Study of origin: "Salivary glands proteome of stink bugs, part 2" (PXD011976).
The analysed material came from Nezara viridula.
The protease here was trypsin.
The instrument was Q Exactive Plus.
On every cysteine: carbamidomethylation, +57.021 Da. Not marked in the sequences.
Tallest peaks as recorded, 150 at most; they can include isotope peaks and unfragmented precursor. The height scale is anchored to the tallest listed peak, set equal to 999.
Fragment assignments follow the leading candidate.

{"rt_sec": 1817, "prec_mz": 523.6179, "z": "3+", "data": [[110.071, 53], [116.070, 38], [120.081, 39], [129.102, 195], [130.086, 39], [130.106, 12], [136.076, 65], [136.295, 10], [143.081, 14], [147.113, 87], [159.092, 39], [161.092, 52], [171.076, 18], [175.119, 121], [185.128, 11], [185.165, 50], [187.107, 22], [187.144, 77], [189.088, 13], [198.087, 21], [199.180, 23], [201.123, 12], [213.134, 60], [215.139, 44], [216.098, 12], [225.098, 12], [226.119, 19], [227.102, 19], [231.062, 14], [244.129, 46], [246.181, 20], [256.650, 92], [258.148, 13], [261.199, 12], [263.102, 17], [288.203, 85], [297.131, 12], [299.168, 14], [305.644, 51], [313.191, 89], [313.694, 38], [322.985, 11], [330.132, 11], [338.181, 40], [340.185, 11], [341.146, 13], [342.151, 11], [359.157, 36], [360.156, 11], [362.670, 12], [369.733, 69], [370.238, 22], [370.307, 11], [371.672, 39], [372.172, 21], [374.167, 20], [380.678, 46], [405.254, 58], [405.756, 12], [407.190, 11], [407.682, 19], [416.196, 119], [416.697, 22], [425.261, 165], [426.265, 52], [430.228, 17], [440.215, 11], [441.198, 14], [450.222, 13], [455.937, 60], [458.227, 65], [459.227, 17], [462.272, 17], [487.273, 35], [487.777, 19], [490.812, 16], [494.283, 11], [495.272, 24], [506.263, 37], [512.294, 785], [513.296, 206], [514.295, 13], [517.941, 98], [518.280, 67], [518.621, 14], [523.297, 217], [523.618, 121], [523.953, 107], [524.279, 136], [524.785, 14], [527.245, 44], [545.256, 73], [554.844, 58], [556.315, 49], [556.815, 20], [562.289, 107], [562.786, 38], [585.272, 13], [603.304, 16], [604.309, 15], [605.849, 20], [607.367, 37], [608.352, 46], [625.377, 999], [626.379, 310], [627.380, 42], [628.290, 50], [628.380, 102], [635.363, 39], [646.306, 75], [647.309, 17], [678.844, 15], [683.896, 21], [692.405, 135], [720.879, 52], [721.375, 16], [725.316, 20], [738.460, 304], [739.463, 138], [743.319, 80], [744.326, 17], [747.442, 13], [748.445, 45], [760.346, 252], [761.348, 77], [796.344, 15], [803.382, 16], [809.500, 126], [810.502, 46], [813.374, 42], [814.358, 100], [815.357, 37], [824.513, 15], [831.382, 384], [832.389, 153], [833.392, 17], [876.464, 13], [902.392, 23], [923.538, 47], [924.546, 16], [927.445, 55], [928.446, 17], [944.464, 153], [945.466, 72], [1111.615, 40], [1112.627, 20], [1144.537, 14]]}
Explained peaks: y1 +R (175.119) | y2 +L (288.203) | y3 +H (425.261) | y3++ (213.134) | y4 +S (512.294) | y4++ (256.650) | y5 +L (625.377) | y5++ (313.191) | y6 +L (738.460) | y6++ (369.733) | y7 +A (809.500) | y7++ (405.254) | y8 +N (923.538) | y8++ (462.272) | y10 +ST (1111.615) | y10++ (556.315) | y11++ +V (605.849) | y13++ +DD (720.879) | b2 +KD (244.129) | b3 +D (359.157) | b4 +V (458.227) | b5 +S (545.256) | b6 +T (646.306) | b7 +N (760.346) | b7++ (380.678) | b8 +A (831.382) | b8++ (416.196) | b9 +L (944.464) | y4-H2O (494.283) | y4-NH3 (495.272) | y5-H2O (607.367) | y5-NH3 (608.352) | b2-H2O (226.119) | b2-NH3 (227.102) | b3-H2O (341.146) | b3-H2O++ (171.076) | b4-H2O (440.215) | b4-NH3 (441.198) | b5-H2O (527.245) | b6-H2O (628.290) | b7-NH3 (743.319) | b7-H2O++ (371.672) | b8-H2O (813.374) | b8-NH3 (814.358) | b8-H2O++ (407.190) | b8-NH3++ (407.682) | b9-NH3 (927.445) | a4 (430.228) | precursor-NH3+++ (517.941) | precursor+++ (523.618) | internal-ST-CO (161.092) | internal-AL (185.128) | internal-VS (187.107) | internal-ST (189.088) | internal-TN-H2O (198.087) | internal-LS (201.123) | internal-TN (216.098) | internal-SH (225.098) | internal-DD (231.062) | internal-NAL (299.168) | internal-DDV (330.132) | internal-LSH (338.181) | internal-STNA (374.167) | Imm-H (110.071) | y5++ 13C (313.694) | y6++ 13C (370.238) | b7-H2O++ 13C (372.172) | y7++ 13C (405.756) | b8++ 13C (416.697) | y3 13C (426.265) | b4 13C (459.227) | y4 13C (513.296) | y4 13C2 (514.295) | precursor-NH3+++ 13C (518.280) | precursor+++ 13C (523.953) | y10++ 13C (556.815) | y5 13C (626.379) | y5 13C2 (627.380) | b6 13C (647.309) | y13++ 13C (721.375) | y6 13C (739.463) | b7-NH3 13C (744.326) | b7 13C (761.348) | y7 13C (810.502) | b8-NH3 13C (815.357) | b8 13C (832.389) | b8 13C2 (833.392) | y8 13C (924.546) | b9-NH3 13C (928.446) | b9 13C (945.466) | y10 13C (1112.627)
Best hit: KDDVSTNALLSHLR, almost certain
Modified residues: none | Elemental formula: C66H113N21O23 | Monoisotopic mass: 1567.8318 Da | Matched intensity: 76% | Bond coverage: 13 of 13 | From protein: Chloride intracellular channel (NEZAVI_LOCUS15233, A0A9P0HUD2) | Observed mass: 1567.832 Da